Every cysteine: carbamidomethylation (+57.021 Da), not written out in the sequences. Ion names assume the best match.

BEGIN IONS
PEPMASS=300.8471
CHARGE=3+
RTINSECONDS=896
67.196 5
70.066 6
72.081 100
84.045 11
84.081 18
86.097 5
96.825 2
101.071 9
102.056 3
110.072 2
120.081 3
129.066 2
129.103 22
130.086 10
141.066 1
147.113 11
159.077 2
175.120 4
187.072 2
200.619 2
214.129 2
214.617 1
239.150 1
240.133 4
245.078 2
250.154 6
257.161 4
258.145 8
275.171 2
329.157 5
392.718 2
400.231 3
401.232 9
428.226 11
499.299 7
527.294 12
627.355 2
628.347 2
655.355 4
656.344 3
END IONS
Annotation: 72.08 (imm. V), 129.10 (a2+), 84.08 (imm. K-NH3), 527.29 (b5+), 147.11 (y1+), 428.23 (b4+), 84.05 (imm. Q-NH3), 130.09 (y1-NH3+), 101.07 (imm. Q), 401.23 (y7++), 258.15 (y2-NH3+), 499.30 (a5+), 329.16 (GRD internal), 257.16 (y2-H2O+), 400.23 (a4+), 392.72 (y7-NH3++), 275.17 (y2+), 214.13 (GR internal), 214.62 (b4++)
First choice: VGRDVVQK, 0.99
Modifications: none; Matched intensity: 80%; Backbone bonds with an ion: 5 of 7; Observed mass: 899.519 Da; Order not shown by the fragments: G2-D4

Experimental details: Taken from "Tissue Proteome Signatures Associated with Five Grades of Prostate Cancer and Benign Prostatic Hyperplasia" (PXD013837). The origin of the sample is Homo sapiens. Experimental condition: material: prostate tissue; clinical group: benign prostatic hyperplasia. Enzymatic digestion was performed using trypsin. Note that the data were acquired on Q Exactive with HCD fragmentation.